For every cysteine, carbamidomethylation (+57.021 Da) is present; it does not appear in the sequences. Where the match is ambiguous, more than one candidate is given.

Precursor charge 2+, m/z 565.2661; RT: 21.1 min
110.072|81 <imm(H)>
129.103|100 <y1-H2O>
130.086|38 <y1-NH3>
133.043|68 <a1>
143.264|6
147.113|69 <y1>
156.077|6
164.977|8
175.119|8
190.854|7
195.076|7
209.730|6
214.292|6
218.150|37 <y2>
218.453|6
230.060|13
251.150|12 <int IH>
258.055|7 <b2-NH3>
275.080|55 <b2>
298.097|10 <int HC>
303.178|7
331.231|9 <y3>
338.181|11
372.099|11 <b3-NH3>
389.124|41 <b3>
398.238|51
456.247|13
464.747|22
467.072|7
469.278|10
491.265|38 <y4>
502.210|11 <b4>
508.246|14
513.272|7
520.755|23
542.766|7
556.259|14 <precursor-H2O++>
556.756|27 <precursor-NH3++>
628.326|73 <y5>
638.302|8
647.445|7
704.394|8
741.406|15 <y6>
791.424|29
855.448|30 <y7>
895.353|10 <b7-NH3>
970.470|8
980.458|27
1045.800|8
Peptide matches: {"CNNIHCLAK": "confident"}
Modifications: only the fixed ones
Formula: C45H76N16O14S2
Monoisotopic mass: 1128.5168 Da
Bonds covered: 7 of 8
Source protein: Nck-associated protein 1 (NCKAP1, Q9Y2A7)
Taxon: Homo sapiens
Measured neutral mass: 1128.518 Da
Residues whose order the peaks leave open: C1-N2

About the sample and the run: In terms of species, the sample is from Homo sapiens. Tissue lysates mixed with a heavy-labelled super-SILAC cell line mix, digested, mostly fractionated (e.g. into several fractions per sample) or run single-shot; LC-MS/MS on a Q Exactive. Recorded for this sample: strain: MCF7; material: cell line. These are HCD spectra.